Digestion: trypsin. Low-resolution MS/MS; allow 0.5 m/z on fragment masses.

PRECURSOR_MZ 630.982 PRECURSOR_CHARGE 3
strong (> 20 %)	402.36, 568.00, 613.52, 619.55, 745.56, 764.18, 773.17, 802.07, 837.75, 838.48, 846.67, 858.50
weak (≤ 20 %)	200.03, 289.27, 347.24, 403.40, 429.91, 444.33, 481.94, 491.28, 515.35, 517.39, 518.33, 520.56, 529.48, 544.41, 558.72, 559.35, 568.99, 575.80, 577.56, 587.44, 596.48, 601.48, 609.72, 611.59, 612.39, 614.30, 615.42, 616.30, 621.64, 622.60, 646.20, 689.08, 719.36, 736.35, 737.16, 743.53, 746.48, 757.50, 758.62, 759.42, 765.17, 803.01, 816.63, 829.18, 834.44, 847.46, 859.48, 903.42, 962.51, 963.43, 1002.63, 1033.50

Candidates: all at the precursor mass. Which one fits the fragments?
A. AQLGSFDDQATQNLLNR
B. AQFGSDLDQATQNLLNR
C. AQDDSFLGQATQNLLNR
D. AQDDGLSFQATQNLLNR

The answer is B. The b and y ion matches total 13 for A, 16 for B, 14 for C and 13 for D.

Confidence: 99%
Fragment assignments: b(2) (200.03), y(2) (289.27), b(3) (347.24), y(3) (402.36), y(3) M+1 (403.40), y(7) 2+ (429.91), b(9) 2+ (481.94), b(5) (491.28), y(4) (515.35), b(10) 2+ (517.39), y(9) 2+ (529.48), b(11) 2+ (568.00), y(5)-NH3 (612.39), b(13) 2+ (689.08), b(7) (719.36), b(14) 2+ (745.56), y(6) (757.50), y(6) M+1 (758.62), y(14) 2+ (773.17), b(15) 2+ (802.07), b(8) (834.44), y(15) 2+ (846.67), y(7) (858.50), y(7) M+1 (859.48), b(9) (962.51), b(10) (1033.50)